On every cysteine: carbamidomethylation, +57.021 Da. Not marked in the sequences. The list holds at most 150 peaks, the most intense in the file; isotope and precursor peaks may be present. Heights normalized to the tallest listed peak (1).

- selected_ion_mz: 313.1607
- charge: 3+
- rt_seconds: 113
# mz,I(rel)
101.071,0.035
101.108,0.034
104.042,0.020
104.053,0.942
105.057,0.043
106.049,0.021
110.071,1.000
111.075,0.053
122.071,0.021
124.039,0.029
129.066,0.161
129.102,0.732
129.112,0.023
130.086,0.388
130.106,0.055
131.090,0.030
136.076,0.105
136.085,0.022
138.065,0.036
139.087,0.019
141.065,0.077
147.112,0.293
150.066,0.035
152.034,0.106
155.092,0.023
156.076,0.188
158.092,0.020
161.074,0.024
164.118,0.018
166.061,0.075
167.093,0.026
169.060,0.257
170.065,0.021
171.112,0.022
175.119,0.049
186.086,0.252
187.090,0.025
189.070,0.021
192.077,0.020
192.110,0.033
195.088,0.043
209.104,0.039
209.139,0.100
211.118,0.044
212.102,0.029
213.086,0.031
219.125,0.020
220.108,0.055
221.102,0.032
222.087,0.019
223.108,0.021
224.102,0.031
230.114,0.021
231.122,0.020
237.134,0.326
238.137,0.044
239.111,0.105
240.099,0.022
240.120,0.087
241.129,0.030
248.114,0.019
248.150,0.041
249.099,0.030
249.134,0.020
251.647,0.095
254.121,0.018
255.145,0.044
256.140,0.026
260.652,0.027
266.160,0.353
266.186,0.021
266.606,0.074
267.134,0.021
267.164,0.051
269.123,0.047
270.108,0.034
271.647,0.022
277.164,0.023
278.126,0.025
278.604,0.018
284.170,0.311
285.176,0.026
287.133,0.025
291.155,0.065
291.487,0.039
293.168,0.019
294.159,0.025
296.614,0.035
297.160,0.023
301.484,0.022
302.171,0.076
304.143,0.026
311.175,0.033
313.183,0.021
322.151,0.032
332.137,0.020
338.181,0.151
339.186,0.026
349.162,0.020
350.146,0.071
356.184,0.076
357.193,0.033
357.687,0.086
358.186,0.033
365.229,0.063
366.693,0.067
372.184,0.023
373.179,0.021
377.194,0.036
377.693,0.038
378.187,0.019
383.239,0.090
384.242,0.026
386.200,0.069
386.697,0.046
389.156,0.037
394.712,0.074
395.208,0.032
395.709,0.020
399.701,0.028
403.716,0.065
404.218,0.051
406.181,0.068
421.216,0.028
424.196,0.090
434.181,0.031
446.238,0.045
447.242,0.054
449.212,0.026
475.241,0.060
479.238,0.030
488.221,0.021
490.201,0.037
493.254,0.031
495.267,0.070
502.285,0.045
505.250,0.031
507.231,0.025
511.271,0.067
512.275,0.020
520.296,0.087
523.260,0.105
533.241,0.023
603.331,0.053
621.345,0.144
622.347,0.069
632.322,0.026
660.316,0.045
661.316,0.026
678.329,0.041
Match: MGQTHVHK
ID confidence: 99%
Molecular formula: C39H64N14O11S; Calculated mass: 936.4600 Da; Intensity explained: 52%; Bond coverage: 7 of 7; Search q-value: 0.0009
Ions assigned: 110.07 (imm. H), 104.05 (imm. M), 129.10 (y1-18), 130.09 (y1-17), 266.16 (y2-18), 284.17 (y2), 147.11 (y1), 338.18 (THV internal), 621.35 (y5), 424.20 (GQTH internal), 383.24 (y3), 520.30 (y4), 302.17 (y5-18^2+), 394.71 (y7-18^2+), 622.35 (y5 13C), 366.69 (y6-17^2+), 403.72 (y7^2+), 365.23 (y3-18), 475.24 (THVH internal), 130.11 (y1-18 13C), 603.33 (y5-18), 111.08 (imm. H 13C), 404.22 (y7^2+ 13C), 269.12 (GQT-18 internal), 502.29 (y4-18), 105.06 (imm. M 13C), 101.07 (imm. Q), 101.11 (imm. K), 311.18 (y5^2+), 131.09 (y1-17 13C), 260.65 (y4^2+), 384.24 (y3 13C), 339.19 (THV internal 13C), 285.18 (y2 13C), 287.13 (GQT internal), 161.07 (a2), 189.07 (b2)

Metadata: The digesting enzyme was trypsin. Instrument: Q Exactive, HCD.